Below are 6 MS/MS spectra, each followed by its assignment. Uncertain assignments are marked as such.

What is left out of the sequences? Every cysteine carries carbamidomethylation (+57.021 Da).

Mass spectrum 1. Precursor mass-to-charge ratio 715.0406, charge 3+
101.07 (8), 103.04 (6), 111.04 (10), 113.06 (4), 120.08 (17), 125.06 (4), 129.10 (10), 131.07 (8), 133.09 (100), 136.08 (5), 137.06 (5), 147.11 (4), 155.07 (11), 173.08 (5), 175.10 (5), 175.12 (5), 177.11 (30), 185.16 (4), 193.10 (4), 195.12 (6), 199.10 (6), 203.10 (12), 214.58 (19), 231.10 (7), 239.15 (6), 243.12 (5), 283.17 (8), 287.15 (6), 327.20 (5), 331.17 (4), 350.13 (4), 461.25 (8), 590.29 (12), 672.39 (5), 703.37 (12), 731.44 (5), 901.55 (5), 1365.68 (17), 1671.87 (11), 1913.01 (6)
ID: TEQLTFYRDVFAPDSLLK, toss-up
Labelled peaks: 101.07 is Q immonium; 120.08 is F immonium; 129.10 is y1-H2O+; 136.08 is Y immonium; 147.11 is y1+; 203.10 is a2+; 231.10 is b2+; 672.39 is y6+; 703.37 is y12-H2O++; 1671.87 is y14+; 1913.01 is y16+

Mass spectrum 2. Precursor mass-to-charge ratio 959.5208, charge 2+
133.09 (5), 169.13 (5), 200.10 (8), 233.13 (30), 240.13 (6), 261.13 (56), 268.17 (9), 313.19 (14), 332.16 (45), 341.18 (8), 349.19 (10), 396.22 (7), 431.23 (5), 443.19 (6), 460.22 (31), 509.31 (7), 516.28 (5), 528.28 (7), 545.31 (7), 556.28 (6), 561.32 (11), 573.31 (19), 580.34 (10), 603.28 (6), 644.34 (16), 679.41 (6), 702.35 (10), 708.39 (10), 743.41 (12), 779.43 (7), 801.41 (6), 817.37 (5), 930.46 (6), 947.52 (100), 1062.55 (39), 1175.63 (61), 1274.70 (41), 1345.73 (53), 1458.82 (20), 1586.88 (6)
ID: M[Oxidation]LAQLAVLDPAAFSEVVK, near certain
Labelled peaks: 200.10 is internal AQ; 233.13 is a2+; 240.13 is internal PAA; 261.13 is b2+; 268.17 is b3-CH4SO+; 313.19 is internal LAQ; 332.16 is b3+; 396.22 is b4-CH4SO+; 443.19 is b4-NH3+; 460.22 is b4+; 509.31 is b5-CH4SO+; 545.31 is a5+; 556.28 is b5-NH3+; 561.32 is y5+; 573.31 is b5+; 580.34 is b6-CH4SO+; 603.28 is internal PAAFSE; 644.34 is b6+; 679.41 is b7-CH4SO+; 708.39 is y6+; 743.41 is b7+; 779.43 is y7+; 947.52 is y9+; 1062.55 is y10+; 1175.63 is y11+; 1274.70 is y12+; 1345.73 is y13+; 1458.82 is y14+; 1586.88 is y15+

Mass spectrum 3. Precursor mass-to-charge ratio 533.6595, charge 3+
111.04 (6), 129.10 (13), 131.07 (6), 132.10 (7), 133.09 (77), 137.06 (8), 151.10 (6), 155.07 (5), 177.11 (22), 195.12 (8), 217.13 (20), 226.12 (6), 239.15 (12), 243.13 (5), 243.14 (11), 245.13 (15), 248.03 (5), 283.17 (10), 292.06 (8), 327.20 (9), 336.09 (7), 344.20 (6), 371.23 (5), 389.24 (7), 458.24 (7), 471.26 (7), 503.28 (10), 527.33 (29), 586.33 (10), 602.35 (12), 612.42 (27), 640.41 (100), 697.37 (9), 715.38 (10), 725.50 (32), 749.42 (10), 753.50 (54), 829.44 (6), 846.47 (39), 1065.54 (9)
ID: SRLVALLPFVNKEI, near certain
Labelled peaks: 132.10 is y1+; 195.12 is y3++; 217.13 is internal PF-CO; 243.13 is y2-H2O+; 243.14 is internal NK; 245.13 is internal PF; 344.20 is internal PFV; 371.23 is y3-H2O+; 389.24 is y3+; 458.24 is internal PFVN; 471.26 is internal VNKE; 503.28 is y4+; 527.33 is b5+; 586.33 is internal PFVNK; 602.35 is y5+; 612.42 is a6+; 640.41 is b6+; 715.38 is internal PFVNKE; 725.50 is a7+; 749.42 is y6+; 753.50 is b7+; 829.44 is y7-NH3+; 846.47 is y7+

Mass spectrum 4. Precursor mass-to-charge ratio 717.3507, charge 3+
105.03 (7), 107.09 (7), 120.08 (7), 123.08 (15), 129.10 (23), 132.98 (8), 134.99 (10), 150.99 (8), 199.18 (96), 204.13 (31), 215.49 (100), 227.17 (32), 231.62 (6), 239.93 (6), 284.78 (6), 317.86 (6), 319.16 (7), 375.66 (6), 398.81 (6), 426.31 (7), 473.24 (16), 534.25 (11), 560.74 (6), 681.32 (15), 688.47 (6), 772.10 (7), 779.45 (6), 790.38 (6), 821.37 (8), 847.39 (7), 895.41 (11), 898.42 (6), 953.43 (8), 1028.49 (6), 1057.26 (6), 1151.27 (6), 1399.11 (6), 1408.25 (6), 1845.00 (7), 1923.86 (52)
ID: IIETDQGRLNDVDFSQDGK, very likely
Labelled peaks: 120.08 is F immonium; 129.10 is y1-H2O+; 199.18 is a2+; 204.13 is y2+; 227.17 is b2+; 319.16 is y3+; 534.25 is y5+; 681.32 is y6+; 847.39 is y15++; 895.41 is y8+; 953.43 is y17-H2O++; 1923.86 is y17+

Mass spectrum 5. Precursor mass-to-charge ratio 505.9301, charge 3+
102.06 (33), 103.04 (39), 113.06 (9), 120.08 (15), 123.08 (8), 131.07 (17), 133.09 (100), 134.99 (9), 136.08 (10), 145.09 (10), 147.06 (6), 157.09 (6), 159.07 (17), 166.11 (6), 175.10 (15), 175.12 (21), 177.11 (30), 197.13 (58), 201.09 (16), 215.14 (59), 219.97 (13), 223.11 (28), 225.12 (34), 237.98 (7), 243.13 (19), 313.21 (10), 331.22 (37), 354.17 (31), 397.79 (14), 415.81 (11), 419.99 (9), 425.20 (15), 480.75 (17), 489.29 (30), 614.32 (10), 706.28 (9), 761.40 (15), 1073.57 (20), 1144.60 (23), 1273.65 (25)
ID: ELEALEASGGIDRR, very likely
Labelled peaks: 102.06 is a1+; 166.11 is y2++; 175.12 is y1+; 215.14 is a2+; 225.12 is b2-H2O+; 243.13 is b2+; 313.21 is y2-H2O+; 331.22 is y2+; 354.17 is b3-H2O+; 425.20 is b4-H2O+; 480.75 is y9++; 1073.57 is y10+; 1144.60 is y11+; 1273.65 is y12+

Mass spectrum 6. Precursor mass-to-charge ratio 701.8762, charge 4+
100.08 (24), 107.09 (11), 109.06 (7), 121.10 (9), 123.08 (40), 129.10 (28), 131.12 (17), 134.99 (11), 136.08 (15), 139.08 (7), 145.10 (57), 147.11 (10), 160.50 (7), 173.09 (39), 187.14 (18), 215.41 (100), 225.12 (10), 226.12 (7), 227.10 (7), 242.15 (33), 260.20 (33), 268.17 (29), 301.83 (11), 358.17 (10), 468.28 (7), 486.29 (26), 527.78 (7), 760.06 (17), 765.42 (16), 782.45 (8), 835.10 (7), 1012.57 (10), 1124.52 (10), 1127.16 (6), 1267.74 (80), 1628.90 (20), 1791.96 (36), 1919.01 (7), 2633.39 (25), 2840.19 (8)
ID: ATLQLEDNKYVFDVRPEATKPEIK, very likely
Labelled peaks: 129.10 is y1-H2O+; 136.08 is Y immonium; 145.10 is a2+; 147.11 is y1+; 173.09 is b2+; 227.10 is internal PE; 242.15 is internal LQ; 260.20 is y2+; 268.17 is b3-H2O+; 358.17 is internal DNK; 468.28 is y4-H2O+; 486.29 is y4+; 760.06 is y19+++; 765.42 is y13++; 1012.57 is y9+; 1267.74 is y11+; 1628.90 is y14+; 1791.96 is y15+

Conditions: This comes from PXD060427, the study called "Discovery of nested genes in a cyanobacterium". The sample material stems from Synechocystis sp. PCC 6803. Digested with trypsin. Data acquired on Q Exactive HF. The software merged each recognised isotope cluster into one peak at charge 1.